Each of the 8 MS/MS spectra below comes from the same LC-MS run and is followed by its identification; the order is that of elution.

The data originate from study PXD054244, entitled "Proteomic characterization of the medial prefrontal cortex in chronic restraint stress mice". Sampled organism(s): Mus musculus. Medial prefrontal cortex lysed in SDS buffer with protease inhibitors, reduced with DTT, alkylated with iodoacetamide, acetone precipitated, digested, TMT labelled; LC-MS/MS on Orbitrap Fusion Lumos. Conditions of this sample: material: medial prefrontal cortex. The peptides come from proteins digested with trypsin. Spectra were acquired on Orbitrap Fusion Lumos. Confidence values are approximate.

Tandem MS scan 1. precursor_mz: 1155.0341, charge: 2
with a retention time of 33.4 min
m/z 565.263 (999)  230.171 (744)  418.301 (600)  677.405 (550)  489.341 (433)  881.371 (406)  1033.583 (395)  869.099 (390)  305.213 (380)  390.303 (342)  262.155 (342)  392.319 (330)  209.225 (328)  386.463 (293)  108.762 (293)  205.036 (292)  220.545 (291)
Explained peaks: 262.16 = y(2); 390.30 = a(1); 418.30 = b(1); 489.34 = b(2); 565.26 = y(5); 881.37 = y(9)
Peptide: [TMTpro]-LATMYSSGSPEGGSDSSESR
Estimated confidence: 90%
Not ruled out: -

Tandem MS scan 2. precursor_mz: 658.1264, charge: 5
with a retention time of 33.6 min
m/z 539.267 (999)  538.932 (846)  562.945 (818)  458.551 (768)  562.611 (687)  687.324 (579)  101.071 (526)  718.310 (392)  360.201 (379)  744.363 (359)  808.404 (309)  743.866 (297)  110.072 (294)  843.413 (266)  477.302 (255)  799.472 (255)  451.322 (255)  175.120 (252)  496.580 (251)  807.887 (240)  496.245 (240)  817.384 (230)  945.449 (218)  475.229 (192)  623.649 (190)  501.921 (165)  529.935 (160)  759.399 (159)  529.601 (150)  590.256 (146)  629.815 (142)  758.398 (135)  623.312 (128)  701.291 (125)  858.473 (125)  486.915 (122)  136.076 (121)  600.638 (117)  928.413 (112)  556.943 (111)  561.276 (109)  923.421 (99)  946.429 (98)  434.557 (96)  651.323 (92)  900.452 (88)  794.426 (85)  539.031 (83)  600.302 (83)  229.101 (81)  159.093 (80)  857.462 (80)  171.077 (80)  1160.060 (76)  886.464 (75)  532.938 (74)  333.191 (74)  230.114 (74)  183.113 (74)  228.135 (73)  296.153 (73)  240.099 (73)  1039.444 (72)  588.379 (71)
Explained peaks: 101.07 = imm(Q); 110.07 = imm(H); 136.08 = imm(Y); 175.12 = y(1); 228.14 = int. QV; 230.11 = int. TQ; 360.20 = y(3); 458.55 = b(8)^3; 475.23 = y(4); 496.25 = b(9)^3; 496.58 = b(9)^3+i; 538.93 = b(10)^3; 539.27 = b(10)^3+i; 561.28 = b(6)^2; 562.61 = b(11)^3; 562.95 = b(11)^3+i; 590.26 = y(5); 600.30 = b(12)^3; 600.64 = b(12)^3+i; 629.82 = b(7)^2; 687.32 = b(8)^2; 701.29 = y(6)-NH3; 718.31 = y(6); 743.87 = b(9)^2; 744.36 = b(9)^2+i; 758.40 = b(3); 807.89 = b(10)^2; 817.38 = y(7); 843.41 = b(11)^2; 928.41 = y(8)-NH3; 945.45 = y(8)
Peptide: [TMTpro]-RHC[Carbamidomethyl]AYEHDIQALSTQVQQVQDDGQR
Estimated confidence: 99%
Not ruled out: -

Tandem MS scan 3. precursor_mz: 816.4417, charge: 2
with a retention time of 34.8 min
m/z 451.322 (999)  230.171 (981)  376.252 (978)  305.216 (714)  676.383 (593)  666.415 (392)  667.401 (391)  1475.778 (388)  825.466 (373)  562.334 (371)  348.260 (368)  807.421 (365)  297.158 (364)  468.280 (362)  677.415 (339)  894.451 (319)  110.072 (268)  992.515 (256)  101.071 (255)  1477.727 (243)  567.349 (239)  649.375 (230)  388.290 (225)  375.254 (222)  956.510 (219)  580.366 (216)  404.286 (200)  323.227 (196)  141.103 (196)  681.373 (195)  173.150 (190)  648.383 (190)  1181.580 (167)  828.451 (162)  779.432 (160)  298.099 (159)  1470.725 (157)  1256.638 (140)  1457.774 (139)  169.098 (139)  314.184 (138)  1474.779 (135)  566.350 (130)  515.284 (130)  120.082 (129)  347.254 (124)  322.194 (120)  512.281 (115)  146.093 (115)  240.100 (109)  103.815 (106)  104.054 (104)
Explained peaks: 104.05 = imm(M); 305.22 = tag ion; 348.26 = a(1); 376.25 = b(1); 451.32 = y(1); 562.33 = b(2); 580.37 = y(2); 648.38 = a(3); 667.40 = y(3); 676.38 = b(3); 807.42 = b(4); 825.47 = y(5); 894.45 = b(5); 956.51 = y(6); 1181.58 = b(8); 1256.64 = y(8)
Peptide: [TMTpro]-AWNMSASEK[TMTpro]
Estimated confidence: 99%
Not ruled out: -

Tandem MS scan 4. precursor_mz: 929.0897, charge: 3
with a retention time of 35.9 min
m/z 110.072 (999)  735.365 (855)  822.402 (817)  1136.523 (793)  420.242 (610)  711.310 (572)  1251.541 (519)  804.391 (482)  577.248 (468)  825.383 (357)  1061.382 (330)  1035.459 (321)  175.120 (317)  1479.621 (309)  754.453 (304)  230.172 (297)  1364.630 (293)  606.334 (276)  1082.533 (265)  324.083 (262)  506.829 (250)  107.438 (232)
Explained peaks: 110.07 = imm(H); 175.12 = y(1); 420.24 = b(1); 577.25 = y(5); 711.31 = b(9)^2; 735.37 = b(3); 804.39 = b(4)-H2O; 822.40 = b(4); 825.38 = b(11)^2; 1035.46 = y(10); 1136.52 = y(11); 1251.54 = y(12); 1364.63 = y(13); 1479.62 = y(14)
Peptide: [TMTpro]-DWESPYSHDLDTSANSVGNAC[Carbamidomethyl]R
Estimated confidence: 90%
Not ruled out: -

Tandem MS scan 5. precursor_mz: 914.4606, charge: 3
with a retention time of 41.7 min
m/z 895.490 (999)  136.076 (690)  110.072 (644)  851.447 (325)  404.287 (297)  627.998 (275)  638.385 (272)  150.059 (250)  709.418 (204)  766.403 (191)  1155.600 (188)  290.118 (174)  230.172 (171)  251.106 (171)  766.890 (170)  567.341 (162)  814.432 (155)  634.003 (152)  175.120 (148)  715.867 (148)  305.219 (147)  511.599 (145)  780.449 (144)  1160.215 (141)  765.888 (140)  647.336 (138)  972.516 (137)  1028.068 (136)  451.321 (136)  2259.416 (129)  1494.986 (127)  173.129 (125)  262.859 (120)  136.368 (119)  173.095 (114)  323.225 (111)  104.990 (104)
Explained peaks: 110.07 = imm(H); 136.08 = imm(Y); 150.06 = y(1); 251.11 = y(2); 290.12 = y(3)-H2O; 404.29 = b(1); 567.34 = b(2); 638.39 = b(3); 709.42 = b(4); 765.89 = b(11)^2; 780.45 = b(5); 895.49 = b(6); 1155.60 = b(8)
Peptide: [TMTpro]-VYAAADPYHHTIGPTATYSIGTM
Estimated confidence: 90%
Not ruled out: -

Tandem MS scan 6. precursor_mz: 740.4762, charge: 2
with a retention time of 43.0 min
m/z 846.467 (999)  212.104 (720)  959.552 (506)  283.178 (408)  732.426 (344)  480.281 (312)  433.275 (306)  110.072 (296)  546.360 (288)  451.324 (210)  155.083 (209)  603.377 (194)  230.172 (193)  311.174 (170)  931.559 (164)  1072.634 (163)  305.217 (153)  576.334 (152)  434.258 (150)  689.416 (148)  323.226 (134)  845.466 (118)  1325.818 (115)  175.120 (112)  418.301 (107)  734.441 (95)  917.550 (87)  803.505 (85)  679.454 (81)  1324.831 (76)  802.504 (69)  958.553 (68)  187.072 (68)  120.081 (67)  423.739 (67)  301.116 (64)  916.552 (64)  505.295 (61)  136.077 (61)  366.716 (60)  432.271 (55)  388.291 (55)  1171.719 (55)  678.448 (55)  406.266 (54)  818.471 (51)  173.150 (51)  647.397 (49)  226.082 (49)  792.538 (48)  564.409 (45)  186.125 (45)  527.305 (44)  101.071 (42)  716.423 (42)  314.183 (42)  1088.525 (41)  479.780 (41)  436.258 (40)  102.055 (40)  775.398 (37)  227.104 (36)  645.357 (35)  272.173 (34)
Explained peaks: 102.06 = imm(E); 305.22 = tag ion; 406.27 = a(1); 434.26 = b(1); 451.32 = y(1); 505.30 = b(2); 564.41 = y(2); 576.33 = b(3); 678.45 = y(3); 689.42 = b(4); 802.50 = b(5); 916.55 = b(6)
Peptide: [TMTpro]-EAALLNLK[TMTpro]
Estimated confidence: 90%
Not ruled out: -

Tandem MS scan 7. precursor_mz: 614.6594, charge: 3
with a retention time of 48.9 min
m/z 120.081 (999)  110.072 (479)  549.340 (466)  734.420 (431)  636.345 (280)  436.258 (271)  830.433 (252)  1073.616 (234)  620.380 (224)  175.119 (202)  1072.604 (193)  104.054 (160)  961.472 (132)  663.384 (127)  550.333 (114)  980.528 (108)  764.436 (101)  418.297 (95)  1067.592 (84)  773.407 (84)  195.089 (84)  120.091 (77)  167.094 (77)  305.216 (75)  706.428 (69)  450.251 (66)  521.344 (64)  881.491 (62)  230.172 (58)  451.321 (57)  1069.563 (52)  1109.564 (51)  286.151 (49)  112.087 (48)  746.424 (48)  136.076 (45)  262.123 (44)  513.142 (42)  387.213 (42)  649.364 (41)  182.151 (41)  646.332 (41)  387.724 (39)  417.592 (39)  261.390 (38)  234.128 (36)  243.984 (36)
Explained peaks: 104.05 = imm(M); 110.07 = imm(H); 112.09 = imm(R-NH3); 120.08 = imm(F); 167.09 = int. GH-CO; 175.12 = y(1); 195.09 = int. GH; 286.15 = y(2)-NH3; 305.22 = tag ion; 387.21 = y(6)^2; 436.26 = b(1); 450.25 = y(3); 521.34 = a(2); 549.34 = b(2); 620.38 = b(3); 636.35 = y(5); 706.43 = a(4); 734.42 = b(4); 773.41 = y(6); 830.43 = y(7); 881.49 = b(5); 961.47 = y(8); 1069.56 = b(7)
Peptide: [TMTpro]-MLANFMGHSVFQR
Estimated confidence: 99%
Not ruled out: -

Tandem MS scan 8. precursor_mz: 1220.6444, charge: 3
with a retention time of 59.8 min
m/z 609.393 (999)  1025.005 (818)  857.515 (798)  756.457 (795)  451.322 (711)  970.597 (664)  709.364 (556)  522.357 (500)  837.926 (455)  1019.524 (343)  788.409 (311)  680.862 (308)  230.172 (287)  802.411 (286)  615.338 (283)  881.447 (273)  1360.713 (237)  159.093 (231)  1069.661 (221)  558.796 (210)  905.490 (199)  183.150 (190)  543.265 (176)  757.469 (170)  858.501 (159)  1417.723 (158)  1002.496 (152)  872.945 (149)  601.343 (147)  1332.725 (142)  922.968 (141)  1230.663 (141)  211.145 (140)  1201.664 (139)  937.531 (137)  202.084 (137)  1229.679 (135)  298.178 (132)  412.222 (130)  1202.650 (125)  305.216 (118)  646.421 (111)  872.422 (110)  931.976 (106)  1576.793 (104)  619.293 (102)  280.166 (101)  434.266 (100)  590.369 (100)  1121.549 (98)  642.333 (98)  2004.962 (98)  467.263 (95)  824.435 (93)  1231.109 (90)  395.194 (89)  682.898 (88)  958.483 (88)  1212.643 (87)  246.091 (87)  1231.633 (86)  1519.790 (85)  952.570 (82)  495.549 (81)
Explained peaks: 159.09 = imm(W); 183.15 = int. PL-CO; 202.08 = int. SN; 211.15 = int. PL; 246.09 = int. NM; 280.17 = int. PLS-H2O; 298.18 = int. PLS; 305.22 = tag ion; 412.22 = int. PLSN; 434.27 = b(1); 451.32 = y(1); 522.36 = y(2); 543.27 = int. PLSNM; 558.80 = b(6)^2; 590.37 = b(2); 609.39 = y(3); 615.34 = b(7)^2; 642.33 = int. PLSNMV; 680.86 = b(8)^2; 709.36 = b(9)^2; 756.46 = y(4); 802.41 = b(10)^2; 837.93 = b(11)^2; 857.52 = y(5); 872.42 = b(12)-H2O^2; 872.95 = b(12)-NH3^2; 881.45 = b(12)^2; 905.49 = b(4); 922.97 = b(13)-H2O^2; 931.98 = b(13)^2; 952.57 = y(6)-H2O; 958.48 = b(14)-H2O^2; 970.60 = y(6); 1002.50 = b(5)-NH3; 1019.52 = b(5); 1025.01 = b(15)^2; 1069.66 = y(7); 1121.55 = b(17)-NH3^2; 1212.64 = b(7)-NH3; 1229.68 = b(7); 1360.71 = b(8); 1417.72 = b(9)
Peptide: [TMTpro]-ERWENPLMGWASTADPLSNMVLTFSAK[TMTpro]
Estimated confidence: 99%
Not ruled out: -